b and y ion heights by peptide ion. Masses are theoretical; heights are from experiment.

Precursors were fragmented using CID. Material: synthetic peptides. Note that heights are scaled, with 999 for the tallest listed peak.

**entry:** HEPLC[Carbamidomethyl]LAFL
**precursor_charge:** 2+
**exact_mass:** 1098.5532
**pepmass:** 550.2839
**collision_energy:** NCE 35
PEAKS
239.126,1 b4++
267.109,1 b2
279.170,168 y2
350.207,41 y3
364.162,1 b3
375.684,8 b6++
411.202,136 b7++
463.292,27 y4
477.246,20 b4
484.737,999 b8++
623.322,19 y5
637.276,32 b5
736.406,1 y6
750.360,95 b6
821.397,435 b7
833.459,2 y7
968.466,85 b8
//

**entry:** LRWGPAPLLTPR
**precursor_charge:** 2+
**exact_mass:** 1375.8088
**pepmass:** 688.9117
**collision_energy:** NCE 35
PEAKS
270.192,255 b2
272.172,143 y2
341.195,17 b6++
348.724,34 y6++
373.219,74 y3
384.242,26 y7++
389.722,49 b7++
432.769,84 y8++
446.264,54 b8++
456.272,55 b3
461.279,35 y9++
486.303,73 y4
502.806,61 b9++
513.293,96 b4
553.329,51 b10++
554.319,22 y10++
599.388,40 y5
610.346,21 b5
632.370,133 y11++
681.383,307 b6
696.440,267 y6
767.477,52 y7
778.436,35 b7
864.530,547 y8
891.520,185 b8
921.552,560 y9
1004.604,256 b9
1105.652,376 b10
1107.631,999 y10
1202.704,65 b11
//

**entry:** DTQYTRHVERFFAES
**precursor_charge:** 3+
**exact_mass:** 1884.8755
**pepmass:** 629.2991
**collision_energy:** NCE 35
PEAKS
217.082,66 b2
235.092,11 y2
306.130,4 y3
345.140,12 b3
383.180,14 b6++
443.209,18 y7++
451.709,112 b7++
453.198,11 y4
492.743,27 y8++
501.244,85 b8++
508.204,26 b4
561.272,36 y9++
565.765,24 b9++
609.251,23 b5
639.323,18 y10++
643.815,19 b10++
689.847,198 y11++
717.350,33 b11++
756.367,24 y6
765.353,56 b6
771.378,573 y12++
790.884,158 b12++
826.402,596 b13++
835.408,408 y13++
885.410,138 y7
890.924,999 b14++
902.411,56 b7
984.479,49 y8
1001.480,1 b8
1121.537,12 y9
1130.522,5 b9
1286.624,1 b10
//

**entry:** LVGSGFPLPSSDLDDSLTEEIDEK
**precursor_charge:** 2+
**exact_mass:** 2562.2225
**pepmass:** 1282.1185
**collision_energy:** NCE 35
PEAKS
391.182,25 y3
414.235,13 b5
504.266,55 y4
561.303,59 b6
633.309,64 y5
658.356,30 b7
761.344,25 y13++
762.352,56 y6
771.440,185 b8
863.399,153 y7
868.493,23 b9
896.902,180 y16++
953.444,28 y17++
955.525,42 b10
976.483,56 y8
1001.971,230 y18++
1042.557,37 b11
1063.515,258 y9
1075.505,161 y19++
1104.016,120 y20++
1147.531,75 y21++
1157.584,63 b12
1176.042,415 y22++
1178.542,171 y10
1225.577,71 y23++
1270.668,16 b13
1293.569,71 y11
1385.695,68 b14
1406.653,116 y12
1500.722,79 b15
1521.680,96 y13
1587.754,19 b16
1608.712,102 y14
1695.744,40 y15
1700.838,55 b17
1792.797,999 y16
1801.885,38 b18
1905.881,29 y17
1930.928,44 b19
//

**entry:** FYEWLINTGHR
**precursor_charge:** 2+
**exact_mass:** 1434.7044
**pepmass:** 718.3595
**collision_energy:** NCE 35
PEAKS
311.139,185 b2
312.178,73 y2
349.191,5 y6++
369.199,115 y3
405.733,16 y7++
440.182,217 b3
470.247,189 y4
498.772,115 y8++
563.294,303 y9++
584.290,787 y5
626.261,184 b4
631.304,10 b10++
644.825,86 y10++
697.374,999 y6
739.345,213 b5
810.458,704 y7
852.429,169 b6
966.472,31 b7
996.537,553 y8
1067.520,35 b8
1124.541,12 b9
1125.580,258 y9
1261.600,72 b10
1288.643,9 y10
//

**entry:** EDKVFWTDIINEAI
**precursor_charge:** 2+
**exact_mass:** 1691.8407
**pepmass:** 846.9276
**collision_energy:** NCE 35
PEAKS
245.077,7 b2
332.182,27 y3
373.172,80 b3
446.225,26 y4
472.240,81 b4
511.235,39 b8++
559.309,95 y5
619.309,325 b5
624.319,77 b10++
672.393,115 y6
681.340,143 b11++
724.893,445 y12++
745.862,522 b12++
781.380,999 b13++
782.406,499 y13++
787.420,477 y7
805.388,351 b6
888.467,382 y8
906.436,146 b7
1021.463,54 b8
1074.547,357 y9
1134.547,182 b9
1221.615,179 y10
1247.631,356 b10
1320.683,40 y11
1361.674,31 b11
1448.778,45 y12
1490.716,30 b12
1561.753,8 b13
1563.805,12 y13
//

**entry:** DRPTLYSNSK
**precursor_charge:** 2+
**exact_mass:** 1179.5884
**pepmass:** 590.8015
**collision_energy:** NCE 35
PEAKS
234.145,30 y2
272.135,46 b2
292.164,1 b5++
348.188,14 y3
356.187,1 y6++
369.188,2 b3
373.695,4 b6++
417.211,12 b7++
435.220,47 y4
455.237,26 y8++
470.236,11 b4
474.233,5 b8++
517.749,21 b9++
533.288,999 y9++
583.320,51 b5
598.283,21 y5
711.367,14 y6
746.383,115 b6
812.415,8 y7
833.415,56 b7
909.468,146 y8
947.458,79 b8
1034.490,53 b9
//

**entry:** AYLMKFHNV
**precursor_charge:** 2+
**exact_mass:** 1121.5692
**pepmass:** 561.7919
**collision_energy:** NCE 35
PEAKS
232.129,85 y2
235.108,294 b2
304.167,8 b5++
322.679,7 y5++
348.192,278 b3
369.188,74 y3
377.701,2 b6++
388.200,22 y6++
444.742,636 y7++
446.231,96 b7++
479.232,55 b4
503.252,999 b8++
516.257,183 y4
526.273,199 y8++
607.327,14 b5
644.352,283 y5
754.396,65 b6
775.392,460 y6
888.476,339 y7
891.455,246 b7
1005.497,4 b8
1051.539,3 y8
//

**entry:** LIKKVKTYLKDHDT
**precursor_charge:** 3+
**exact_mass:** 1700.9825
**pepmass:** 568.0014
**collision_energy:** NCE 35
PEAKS
227.175,57 b2
235.092,30 y2
242.186,11 b4++
244.093,1 y4++
308.140,1 y5++
355.768,150 b6++
364.682,6 y6++
372.151,66 y3
406.292,31 b7++
446.214,50 y7++
483.365,32 b4
487.178,220 y4
487.823,176 b8++
496.738,106 y8++
544.366,132 b9++
560.785,11 y9++
582.434,52 b5
608.413,43 b10++
610.320,103 y10++
615.273,140 y5
665.926,173 b11++
674.367,332 y11++
710.529,84 b6
728.357,83 y6
734.456,265 b12++
738.414,999 y12++
791.969,100 b13++
794.956,88 y13++
811.576,16 b7
891.421,82 y7
974.640,43 b8
992.468,57 y8
1087.724,13 b9
1120.563,9 y9
1215.819,1 b10
1219.632,10 y10
1330.846,4 b11
1347.727,1 y11
//

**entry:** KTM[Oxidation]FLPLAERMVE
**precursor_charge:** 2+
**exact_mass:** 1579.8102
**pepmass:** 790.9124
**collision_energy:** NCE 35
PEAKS
230.150,6 b2
247.129,5 y2
377.185,13 b3
378.169,11 y3
424.221,27 y7++
424.241,27 b7++
524.254,17 b4
524.281,17 b9++
529.289,28 y9++
534.270,66 y4
602.331,50 b10++
637.338,176 b5
663.313,49 y5
667.852,57 b11++
676.341,13 y11++
717.386,475 b12++
726.865,95 y12++
734.350,81 y6
734.391,81 b6
847.434,34 y7
847.475,34 b7
918.512,20 b8
944.487,999 y8
1047.554,36 b9
1057.571,132 y9
1203.655,9 b10
1204.639,113 y10
1334.696,7 b11
1351.675,52 y11
1433.764,6 b12
1452.723,79 y12
//

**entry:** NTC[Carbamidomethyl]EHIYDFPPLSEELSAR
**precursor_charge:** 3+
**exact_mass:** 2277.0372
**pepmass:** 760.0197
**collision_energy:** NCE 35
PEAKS
216.098,5 b2
223.640,1 y4++
246.156,14 y2
288.161,19 y5++
333.188,39 y3
352.682,4 y6++
376.129,13 b3
378.161,3 b6++
396.198,7 y7++
446.272,39 y4
501.267,39 y9++
505.171,7 b4
517.206,23 b8++
549.793,999 y10++
575.315,53 y5
590.740,70 b9++
623.327,46 y11++
639.266,181 b10++
642.230,23 b5
680.841,27 y12++
687.793,49 b11++
704.357,97 y6
744.335,139 b12++
755.314,1 b6
787.851,42 b13++
791.389,112 y7
852.372,37 b14++
887.444,11 y15++
904.473,33 y8
916.893,7 b15++
918.377,32 b7
951.965,24 y16++
973.435,85 b16++
1001.526,270 y9
1016.951,41 b17++
1031.981,23 y17++
1033.404,40 b8
1052.470,28 b18++
1082.504,4 y18++
1098.579,144 y10
1180.473,337 b9
1245.647,8 y11
1277.526,13 b10
1360.674,2 y12
1374.578,17 b11
1487.662,1 b12
1574.694,1 b13
//

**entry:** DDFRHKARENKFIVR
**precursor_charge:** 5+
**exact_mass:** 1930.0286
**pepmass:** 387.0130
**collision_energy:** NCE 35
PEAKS
175.119,332 y1
221.483,20 y5+++
224.435,4 b5+++
231.061,119 b2
259.497,6 y6+++
267.133,6 b6+++
274.187,999 y2
302.512,8 y7+++
331.721,36 y5++
336.148,81 b5++
342.846,82 b8+++
354.545,108 y8+++
378.130,163 b3
378.224,163 y9+++
385.860,4 b9+++
387.271,93 y3
388.742,79 y6++
400.196,120 b6++
420.923,243 y10+++
453.264,238 y7++
515.595,268 b12+++
518.643,17 y12+++
531.314,24 y8++
534.231,302 b4
534.340,302 y4
553.290,36 b13+++
566.833,90 y9++
586.313,18 b14+++
606.008,3 y14+++
630.880,22 y10++
635.308,56 b10++
662.435,11 y5
671.290,25 b5
699.355,15 b11++
699.410,15 y11++
772.889,2 b12++
776.478,2 y6
777.460,1 y12++
799.385,1 b6
905.520,1 y7
//

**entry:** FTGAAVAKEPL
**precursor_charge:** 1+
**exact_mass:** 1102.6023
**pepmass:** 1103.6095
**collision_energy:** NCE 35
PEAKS
306.145,1 b3
358.197,1 y3
377.182,2 b4
448.219,9 b5
486.292,22 y4
547.287,38 b6
557.329,29 y5
618.325,49 b7
656.398,10 y6
727.435,5 y7
746.420,81 b8
798.472,2 y8
855.493,12 y9
875.462,999 b9
956.541,2 y10
972.515,20 b10
//

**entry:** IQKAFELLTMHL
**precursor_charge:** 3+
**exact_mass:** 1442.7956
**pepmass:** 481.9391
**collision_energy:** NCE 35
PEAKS
200.604,1 y3++
221.145,3 b4++
242.150,142 b2
251.128,45 y4++
269.161,167 y2
294.679,27 b5++
307.670,157 y5++
359.200,186 b6++
364.212,93 y6++
370.245,78 b3
400.201,198 y3
415.742,651 b7++
428.733,26 y7++
441.282,33 b4
472.284,444 b8++
501.249,999 y4
502.268,288 y8++
522.808,82 b9++
537.786,3 y9++
588.328,64 b10++
588.350,64 b5
601.834,759 y10++
614.333,630 y5
656.858,530 b11++
665.863,482 y11++
717.393,233 b6
727.417,218 y6
830.477,271 b7
856.460,22 y7
943.561,15 b8
1003.528,2 y8
1044.609,6 b9
1074.565,10 y9
1175.649,1 b10
//